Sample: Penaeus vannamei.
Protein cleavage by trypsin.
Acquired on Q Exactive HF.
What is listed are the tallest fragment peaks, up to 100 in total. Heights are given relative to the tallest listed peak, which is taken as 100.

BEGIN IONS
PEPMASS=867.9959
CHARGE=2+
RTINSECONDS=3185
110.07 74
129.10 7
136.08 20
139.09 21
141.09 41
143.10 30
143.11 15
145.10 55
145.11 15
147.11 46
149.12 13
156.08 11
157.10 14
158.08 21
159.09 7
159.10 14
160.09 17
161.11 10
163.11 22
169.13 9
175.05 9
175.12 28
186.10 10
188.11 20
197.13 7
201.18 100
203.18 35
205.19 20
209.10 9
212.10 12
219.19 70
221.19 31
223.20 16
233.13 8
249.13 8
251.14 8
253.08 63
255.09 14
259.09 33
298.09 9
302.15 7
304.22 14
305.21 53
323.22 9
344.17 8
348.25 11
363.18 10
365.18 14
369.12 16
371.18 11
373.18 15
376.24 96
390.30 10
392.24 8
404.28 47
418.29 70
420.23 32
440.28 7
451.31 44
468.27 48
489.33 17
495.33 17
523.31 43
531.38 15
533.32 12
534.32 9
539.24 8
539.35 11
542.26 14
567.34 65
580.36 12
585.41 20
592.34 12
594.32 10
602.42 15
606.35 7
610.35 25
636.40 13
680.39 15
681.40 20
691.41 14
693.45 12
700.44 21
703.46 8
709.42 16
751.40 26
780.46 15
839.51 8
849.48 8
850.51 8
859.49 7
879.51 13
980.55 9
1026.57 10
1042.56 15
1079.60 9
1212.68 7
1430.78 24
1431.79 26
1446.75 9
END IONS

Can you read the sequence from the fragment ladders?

The precursor at m/z 867.9959, charge 2+, has a neutral mass of 1733.977 Da.

The y ions, taken from the C-terminus, build up from water plus a proton (19.018):
y1 451.31: +432.29 = K(+304.21)
y2 580.36: +129.05 = E
y3 693.45: +113.09 = L/I
y 879.51: +186.06 = a gap, perhaps W, or A + D, or E + G
y 1026.57: +147.06 = F
y 1212.68: +186.11 = a gap, perhaps S + V
Last y ion to whole peptide (MH+): 522.30 = a gap, perhaps A + F, after taking off the terminal +304.21

Stepping through the b ions from the N-terminus, beginning from a proton (1.007):
b1 376.24: +375.23 = A with the terminal +304.21
b2 523.31: +147.07 = F
b3 610.35: +87.04 = S
b4 709.42: +99.07 = V
b 1042.56: +333.14 = a gap, perhaps F + W
Beyond the last b ion, up to the whole peptide (MH+, less water): 674.41 = a stretch that the mass alone does not identify

What the steps support is (itraq8)-AFSVF<gap 186.06>LEK(itraq8); they leave the rest open. Each L may be isoleucine.

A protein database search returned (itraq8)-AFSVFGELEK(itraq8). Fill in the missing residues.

186.06: GE, 186.064 by calculation
Whole peptide: calculated 1733.981 Da, measured 1733.977.

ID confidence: 99%
Annotated peaks: b(1) = 376.24; y(1) = 451.31; b(2) = 523.31; b(3) = 610.35; a(2) = 495.33; b(4) = 709.42; b(7) = 1042.56; b(4)-H2O = 691.41; y(5) = 879.51; y(3) = 693.45; b(3)-H2O = 592.34; y(2) = 580.36; a(1) = 348.25; y(6) = 1026.57; y(8) = 1212.68; parent-NH3 2+ = 859.49